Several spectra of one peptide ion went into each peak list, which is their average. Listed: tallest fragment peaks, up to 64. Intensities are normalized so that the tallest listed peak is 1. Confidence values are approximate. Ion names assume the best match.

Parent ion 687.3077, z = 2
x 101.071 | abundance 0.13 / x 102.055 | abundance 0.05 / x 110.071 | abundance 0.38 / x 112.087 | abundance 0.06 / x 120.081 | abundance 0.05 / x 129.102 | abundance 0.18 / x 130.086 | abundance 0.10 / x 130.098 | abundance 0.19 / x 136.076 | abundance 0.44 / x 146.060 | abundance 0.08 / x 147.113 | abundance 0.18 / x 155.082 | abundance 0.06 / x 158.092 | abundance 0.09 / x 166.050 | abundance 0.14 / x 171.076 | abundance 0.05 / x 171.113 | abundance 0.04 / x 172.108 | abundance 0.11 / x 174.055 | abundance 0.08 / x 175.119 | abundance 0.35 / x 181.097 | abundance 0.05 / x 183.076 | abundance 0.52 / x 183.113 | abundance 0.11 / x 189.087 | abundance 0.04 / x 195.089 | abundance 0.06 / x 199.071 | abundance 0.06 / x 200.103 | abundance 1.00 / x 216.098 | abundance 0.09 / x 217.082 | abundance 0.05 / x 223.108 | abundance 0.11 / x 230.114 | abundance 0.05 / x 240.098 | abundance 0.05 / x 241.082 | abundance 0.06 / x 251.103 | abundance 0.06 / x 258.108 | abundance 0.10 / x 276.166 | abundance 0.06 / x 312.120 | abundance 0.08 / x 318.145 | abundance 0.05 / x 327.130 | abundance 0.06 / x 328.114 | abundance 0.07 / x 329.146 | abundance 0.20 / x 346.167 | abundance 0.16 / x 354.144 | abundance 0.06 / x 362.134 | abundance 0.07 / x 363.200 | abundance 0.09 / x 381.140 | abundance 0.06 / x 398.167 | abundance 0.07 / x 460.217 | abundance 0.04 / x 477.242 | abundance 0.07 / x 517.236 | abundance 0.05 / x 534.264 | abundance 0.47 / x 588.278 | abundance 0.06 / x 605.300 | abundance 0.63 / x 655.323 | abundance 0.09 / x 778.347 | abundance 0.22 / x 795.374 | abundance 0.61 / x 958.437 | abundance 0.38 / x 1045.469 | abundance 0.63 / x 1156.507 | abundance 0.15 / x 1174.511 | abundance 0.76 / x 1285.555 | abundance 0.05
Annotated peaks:
* 101.071 = Q immonium
* 102.055 = E immonium
* 112.087 = R-17 immonium
* 136.076 = Y immonium
* 158.092 = y1-17
* 171.076 = int(ST-18)
* 172.108 = a2
* 175.119 = y1
* 183.076 = b2-17
* 189.087 = int(ST)
* 199.071 = int(ES-18)
* 200.103 = b2
* 217.082 = int(ES)
* 223.108 = int(SY-28)
* 230.114 = int(QE-28)
* 240.098 = int(QE-18)
* 251.103 = int(SY)
* 258.108 = int(QE)
* 276.166 = y2
* 312.120 = b3-17
* 329.146 = b3
* 354.144 = int(YW(kyn))
* 363.200 = y3
* 398.167 = b4-18
* 460.217 = y4-17
* 477.242 = y4
* 517.236 = y5-17
* 534.264 = y5
* 588.278 = y6-17
* 605.300 = y6
* 778.347 = y7-17
* 795.374 = y7
* 958.437 = y8
* 1045.469 = y9
* 1156.507 = y10-18
* 1174.511 = y10
* 1285.555 = y11-17
Leading candidate: AQESYW(kyn)AGNSTR
Est. probability: 0.99
Other possibilities: none
Modified residues: oxidation to kynurenine on W6
Elemental formula: C57H84N18O22
Calculated mass: 1372.6008 Da
Bonds covered: 10 of 11
Protein: 5-methyltetrahydropteroyltriglutamate--homocysteine methyltransferase (metE, P25665)
Residues: 22-33
Species: Escherichia coli
Residues the ladder does not order: A1-Q2

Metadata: The sample was taken from Escherichia coli. The method of fragmentation was HCD.